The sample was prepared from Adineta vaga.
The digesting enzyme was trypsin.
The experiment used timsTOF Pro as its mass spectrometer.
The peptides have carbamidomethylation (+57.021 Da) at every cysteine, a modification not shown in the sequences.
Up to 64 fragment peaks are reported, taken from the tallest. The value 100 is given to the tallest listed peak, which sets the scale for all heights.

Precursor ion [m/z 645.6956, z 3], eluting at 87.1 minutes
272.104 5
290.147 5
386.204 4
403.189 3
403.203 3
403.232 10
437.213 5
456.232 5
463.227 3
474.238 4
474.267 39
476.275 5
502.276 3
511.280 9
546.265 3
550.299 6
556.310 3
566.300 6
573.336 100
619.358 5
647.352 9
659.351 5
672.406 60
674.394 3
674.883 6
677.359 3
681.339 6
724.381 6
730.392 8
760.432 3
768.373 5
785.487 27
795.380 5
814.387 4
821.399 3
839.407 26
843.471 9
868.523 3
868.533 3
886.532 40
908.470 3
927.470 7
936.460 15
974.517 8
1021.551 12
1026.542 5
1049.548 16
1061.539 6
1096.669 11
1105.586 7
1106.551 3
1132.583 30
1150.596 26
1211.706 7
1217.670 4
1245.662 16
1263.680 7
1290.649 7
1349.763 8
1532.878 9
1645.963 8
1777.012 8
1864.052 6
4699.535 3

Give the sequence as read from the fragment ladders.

Given a precursor m/z of 645.6956 and a charge of 3+, the neutral mass equals 1934.065 Da.

y ladder as read from the C-terminus, with water plus a proton (19.018) as the base:
y2 290.147: +271.129 = tentatively D + R, order unknown
y3 403.232: +113.085 = L/I
y4 474.267: +71.035 = A
y5 573.336: +99.069 = V
y6 672.406: +99.070 = V
y7 785.487: +113.081 = L/I
y8 886.532: +101.045 = T
y10 1096.669: +210.137 = tentatively L/I + P, order unknown
y11 1211.706: +115.037 = D
y? 1777.012: +565.306 = a gap, left open
y? 1864.052: +87.040 = S
The last y ion falls 71.02 short of MH+, which corresponds to A

Here is the b series, read from the N-terminus and starting from a proton (1.007):
b? 403.203: +402.196 = a gap, left open
b? 474.238: +71.035 = A
b? 724.381: +250.143 = tentatively H + L/I, order unknown
b? 839.407: +115.026 = D
b? 936.460: +97.053 = P
b? 1049.548: +113.088 = L/I
b? 1150.596: +101.048 = T
b? 1263.680: +113.084 = L/I

b 403.203 plus y 1777.012 differs from the neutral mass plus two protons by 244.14 = tentatively F + P, or L/I + M, order unknown

From these steps alone: AS(244.14 Da)A(250.143 Da)DPLTLVVAL(271.129 Da). Read L as L or I.

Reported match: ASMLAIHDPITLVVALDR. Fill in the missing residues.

244.14 Da is ML, whose residues add up to 244.125.
250.143 Da is IH, whose residues add up to 250.143.
271.129 Da is DR, whose residues add up to 271.128.
Its calculated mass is 1934.066 Da, and the precursor gives 1934.065.

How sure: very strong
Annotation: 272.104: b(3)-H2O; 290.147: y(2); 386.204: y(3)-NH3; 403.203: b(4); 403.232: y(3); 437.213: int. AIHD; 456.232: b(5)-H2O; 474.238: b(5); 474.267: y(4); 556.310: y(5)-NH3; 573.336: y(5); 672.406: y(6); 674.883: y(12)++; 724.381: b(7); 785.487: y(7); 821.399: b(8)-H2O; 839.407: b(8); 868.523: y(8)-H2O; 886.532: y(8); 908.470: a(9); 936.460: b(9); 1021.551: a(10); 1049.548: b(10); 1096.669: y(10); 1132.583: b(11)-H2O; 1150.596: b(11); 1211.706: y(11); 1245.662: b(12)-H2O; 1263.680: b(12); 1532.878: b(15); 1645.963: b(16); 1777.012: y(16); 1864.052: y(17)